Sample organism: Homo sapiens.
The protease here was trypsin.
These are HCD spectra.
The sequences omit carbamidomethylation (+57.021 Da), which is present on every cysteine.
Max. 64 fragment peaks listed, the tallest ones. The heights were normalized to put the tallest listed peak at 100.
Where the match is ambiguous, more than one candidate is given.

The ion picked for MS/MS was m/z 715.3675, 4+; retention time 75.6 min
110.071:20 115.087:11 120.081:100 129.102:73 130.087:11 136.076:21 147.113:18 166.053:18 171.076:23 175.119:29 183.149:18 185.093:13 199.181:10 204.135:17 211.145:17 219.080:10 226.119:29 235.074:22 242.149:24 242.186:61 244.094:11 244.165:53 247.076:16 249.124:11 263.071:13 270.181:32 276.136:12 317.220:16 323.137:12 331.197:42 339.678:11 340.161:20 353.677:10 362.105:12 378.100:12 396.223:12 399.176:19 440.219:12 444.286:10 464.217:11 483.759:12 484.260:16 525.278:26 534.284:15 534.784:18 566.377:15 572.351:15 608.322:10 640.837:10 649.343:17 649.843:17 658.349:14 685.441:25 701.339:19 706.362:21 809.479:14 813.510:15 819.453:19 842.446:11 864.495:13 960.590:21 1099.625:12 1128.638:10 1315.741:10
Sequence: FNHLGHIFTFTPQNNEFQLQLSPK at M+1 (good)
Chemical formula: C133H193N35O36
Monoisotopic mass: 2856.4347 Da
Share of listed intensity explained: 44%
Bond coverage: 12 of 23
Protein: von Willebrand factor (VWF, P04275)
Organism: Homo sapiens
Peak identities:
- y1, 147.11
- y2, 244.17
- y3, 331.20
- y4, 444.29
- y5, 572.35
- y6, 685.44
- y22^4, 649.84
- b3, 399.18
- b6^2, 353.68
- b8^2, 483.76
- b9^2, 534.28
- b11^2, 658.35
- y1-18, 129.10
- y1-17, 130.09
- b5-18^2, 276.14
- b9-18^2, 525.28
- b11-18^2, 649.34
- int. PQN, 340.16
- Imm-H, 110.07
- Imm-F, 120.08
- b8^2 M+1, 484.26
- b9^2 M+1, 534.78